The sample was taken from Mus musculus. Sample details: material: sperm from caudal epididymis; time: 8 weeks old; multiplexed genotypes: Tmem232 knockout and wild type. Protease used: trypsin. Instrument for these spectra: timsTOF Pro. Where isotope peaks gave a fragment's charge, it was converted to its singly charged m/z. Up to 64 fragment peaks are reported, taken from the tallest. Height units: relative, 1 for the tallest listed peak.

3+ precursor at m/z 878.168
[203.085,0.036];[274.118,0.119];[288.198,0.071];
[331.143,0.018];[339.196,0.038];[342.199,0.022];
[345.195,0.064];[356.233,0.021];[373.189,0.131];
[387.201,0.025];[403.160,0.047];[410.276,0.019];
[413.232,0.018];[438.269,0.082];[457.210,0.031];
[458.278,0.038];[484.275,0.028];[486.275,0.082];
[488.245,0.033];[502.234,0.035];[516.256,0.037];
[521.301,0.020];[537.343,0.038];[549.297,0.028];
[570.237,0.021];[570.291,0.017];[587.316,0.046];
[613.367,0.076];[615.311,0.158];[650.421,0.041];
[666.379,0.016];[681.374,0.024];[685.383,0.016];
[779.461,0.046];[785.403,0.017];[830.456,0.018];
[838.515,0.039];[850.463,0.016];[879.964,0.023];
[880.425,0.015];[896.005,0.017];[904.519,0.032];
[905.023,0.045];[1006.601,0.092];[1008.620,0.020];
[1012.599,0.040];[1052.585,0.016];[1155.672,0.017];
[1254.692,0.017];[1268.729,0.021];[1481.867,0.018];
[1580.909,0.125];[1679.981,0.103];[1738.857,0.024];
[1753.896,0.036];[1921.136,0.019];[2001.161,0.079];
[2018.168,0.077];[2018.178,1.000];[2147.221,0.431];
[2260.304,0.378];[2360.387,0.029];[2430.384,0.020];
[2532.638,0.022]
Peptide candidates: {"AMAVLEPLQVVITNFPAPKPLDIR": "99%"}
Modified residues: none; Calculated mass: 2631.4822 Da; Explained intensity: 78%; Bonds covered: 14 of 23; Protein's organism: Mus musculus; Order not fixed by the main ion series: A1-M2, I12-F15, P16-A17, P18-K19, P20-D22, I23-R24
Explained peaks: y2 +IR at 288.198, y5 +PLD at 613.367, y7 +PK at 838.515, y9 +PA at 1006.601, y13 at 1481.867, y14 +V at 1580.909, y15 +V at 1679.981, y16²⁺ +Q at 904.519, y17 +L at 1921.136, y18 +P at 2018.178, y19 +E at 2147.221, y20 +L at 2260.304, y22 +AV at 2430.384, b2 +AM at 203.085, b3 +A at 274.118, b4 +V at 373.189, b5 +L at 486.275, b6 +E at 615.311, b10 at 1052.585, y16-NH3²⁺ at 896.005, y18-NH3 at 2001.161, a4 at 345.195, a5 at 458.278, internal VLE at 342.199, internal PLQV at 438.269, internal PLQVV at 537.343, internal PLQVVI at 650.421, y16²⁺ M+1 at 905.023